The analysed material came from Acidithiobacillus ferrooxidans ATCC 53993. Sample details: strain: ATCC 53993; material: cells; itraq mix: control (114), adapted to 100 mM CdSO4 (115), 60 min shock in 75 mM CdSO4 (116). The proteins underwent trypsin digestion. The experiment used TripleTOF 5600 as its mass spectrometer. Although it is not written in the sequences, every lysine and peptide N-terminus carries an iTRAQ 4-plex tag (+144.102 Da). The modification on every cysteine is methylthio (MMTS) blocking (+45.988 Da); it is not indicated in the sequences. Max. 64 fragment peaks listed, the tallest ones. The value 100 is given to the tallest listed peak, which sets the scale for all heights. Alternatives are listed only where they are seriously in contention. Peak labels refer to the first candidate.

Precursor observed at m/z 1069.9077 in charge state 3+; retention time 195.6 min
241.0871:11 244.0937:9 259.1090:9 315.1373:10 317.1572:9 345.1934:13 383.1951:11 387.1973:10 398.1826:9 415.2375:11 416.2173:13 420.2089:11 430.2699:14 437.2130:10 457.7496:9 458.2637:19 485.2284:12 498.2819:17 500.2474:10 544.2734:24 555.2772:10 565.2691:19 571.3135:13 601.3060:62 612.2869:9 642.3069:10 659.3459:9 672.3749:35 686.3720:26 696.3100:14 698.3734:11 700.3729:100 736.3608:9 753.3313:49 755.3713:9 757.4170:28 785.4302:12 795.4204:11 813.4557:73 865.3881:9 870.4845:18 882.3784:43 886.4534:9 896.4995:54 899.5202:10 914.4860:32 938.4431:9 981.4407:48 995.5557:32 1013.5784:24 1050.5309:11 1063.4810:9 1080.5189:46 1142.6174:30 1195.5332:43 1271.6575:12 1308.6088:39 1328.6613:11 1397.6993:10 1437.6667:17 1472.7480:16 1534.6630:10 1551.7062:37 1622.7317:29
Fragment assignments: 345.1934 -> b(2) +AE | 686.3720 -> b(5) +ILD | 757.4170 -> b(6) +A | 430.2699 -> a(3)
Best hit: AEILDAIAGMTVLELSELIKEMEEK [55%]